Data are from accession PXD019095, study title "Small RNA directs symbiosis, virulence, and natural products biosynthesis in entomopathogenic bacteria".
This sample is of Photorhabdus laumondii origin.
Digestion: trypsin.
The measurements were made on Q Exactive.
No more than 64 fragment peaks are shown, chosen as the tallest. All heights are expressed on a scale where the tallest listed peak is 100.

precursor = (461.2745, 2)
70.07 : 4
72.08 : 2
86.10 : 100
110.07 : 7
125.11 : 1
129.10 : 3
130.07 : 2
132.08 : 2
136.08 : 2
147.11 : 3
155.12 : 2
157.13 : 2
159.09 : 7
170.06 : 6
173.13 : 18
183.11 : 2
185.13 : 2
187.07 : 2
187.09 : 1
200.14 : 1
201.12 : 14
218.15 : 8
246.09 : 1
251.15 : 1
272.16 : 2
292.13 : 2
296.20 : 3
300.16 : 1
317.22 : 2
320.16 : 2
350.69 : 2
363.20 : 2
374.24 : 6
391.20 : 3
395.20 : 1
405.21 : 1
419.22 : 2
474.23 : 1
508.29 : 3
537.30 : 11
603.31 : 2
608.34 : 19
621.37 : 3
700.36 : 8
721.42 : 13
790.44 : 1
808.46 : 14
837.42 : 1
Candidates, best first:
1. LSIAYGVAK (99%)
Chemical formula: C43H72N10O12
Intensity explained: 79%
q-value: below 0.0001
Observed mass: 920.534 Da
Order not shown by the fragments: none
Matched peaks:
mz,ion
86.10,imm. L/I
608.34,y6+
173.13,a2+
201.12,b2+
808.46,y8+
721.42,y7+
537.30,y5+
218.15,y2+
374.24,y4+
391.20,int. AYGV
296.20,b3-H2O+
147.11,y1+
129.10,y1-H2O+
185.13,int. IA
292.13,int. AYG
157.13,int. IA-CO
317.22,y3+
272.16,int. SIA
320.16,int. YGV
183.11,b2-H2O+
136.08,imm. Y
72.08,imm. V
200.14,y2-H2O+
405.21,int. IAYG
790.44,y8-H2O+